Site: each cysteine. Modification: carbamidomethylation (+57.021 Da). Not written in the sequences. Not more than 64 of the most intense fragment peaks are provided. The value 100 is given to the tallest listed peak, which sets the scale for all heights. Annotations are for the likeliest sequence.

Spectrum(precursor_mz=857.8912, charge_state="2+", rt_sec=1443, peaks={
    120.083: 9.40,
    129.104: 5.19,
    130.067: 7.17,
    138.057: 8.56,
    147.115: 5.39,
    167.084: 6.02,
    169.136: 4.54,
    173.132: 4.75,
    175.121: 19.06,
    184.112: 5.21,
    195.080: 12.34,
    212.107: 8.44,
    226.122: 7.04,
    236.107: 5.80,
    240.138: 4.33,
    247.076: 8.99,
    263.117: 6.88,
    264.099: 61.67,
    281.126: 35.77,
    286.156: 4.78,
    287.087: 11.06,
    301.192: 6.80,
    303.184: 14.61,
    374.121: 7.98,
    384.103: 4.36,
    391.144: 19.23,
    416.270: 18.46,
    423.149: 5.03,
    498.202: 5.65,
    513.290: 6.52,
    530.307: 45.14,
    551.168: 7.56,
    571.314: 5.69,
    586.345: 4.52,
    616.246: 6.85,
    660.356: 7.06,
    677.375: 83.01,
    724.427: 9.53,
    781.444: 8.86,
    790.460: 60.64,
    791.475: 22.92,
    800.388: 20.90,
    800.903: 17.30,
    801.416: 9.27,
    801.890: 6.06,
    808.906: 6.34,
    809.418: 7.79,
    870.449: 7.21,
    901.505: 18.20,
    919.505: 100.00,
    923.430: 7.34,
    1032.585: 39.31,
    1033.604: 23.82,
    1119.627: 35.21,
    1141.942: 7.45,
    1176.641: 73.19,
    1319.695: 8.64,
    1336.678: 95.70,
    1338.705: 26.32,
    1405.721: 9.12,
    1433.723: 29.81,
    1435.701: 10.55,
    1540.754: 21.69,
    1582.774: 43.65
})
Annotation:
175.121	y1
303.184	y2
416.270	y3
530.307	y4
677.375	y5
790.460	y6
919.505	y7
1032.585	y8
1119.627	y9
1176.641	y10
1336.678	y11
212.107	b2
286.156	y2-NH3
513.290	y4-NH3
660.356	y5-NH3
901.505	y7-H2O
195.080	b2-NH3
281.126	b3-H3PO4
184.112	a2
808.906	prec-H3PO4++
120.083	immonium F
Match: NPS[Phospho]CGSLELFNLQR (confident, 99%)
Mods: phosphorylation on S3
Molecular formula: C69H112N21O26PS
Calculated mass: 1713.7546 Da
Precursor error: +7.7 ppm
From protein: Rho GTPase-activating protein 15 (Arhgap15, Q811M1)
Protein positions: 202-215
Species: Mus musculus
Measured neutral mass: 1713.768 Da
Stretches of unproven order: N1-P2

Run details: This one is from Mus musculus. Cells lysed in SDS, S-trap digestion with trypsin, C18 desalting, Fe-NTA phosphopeptide enrichment on AssayMAP Bravo; nanoACQUITY C18 100-min gradient, Q Exactive positive mode DDA, PEAKS label-free quantitation. Sample details: strain: D10.G4.1 T cell line; material: CD4+ T cells; time: 10 min; medium: RPMI 1640 with 10% fetal bovine serum and IL-2; extract: Fe-NTA phosphopeptide enrichment of tryptic digest. The proteins were cleaved with trypsin. The mass spectrometer was Q Exactive HF.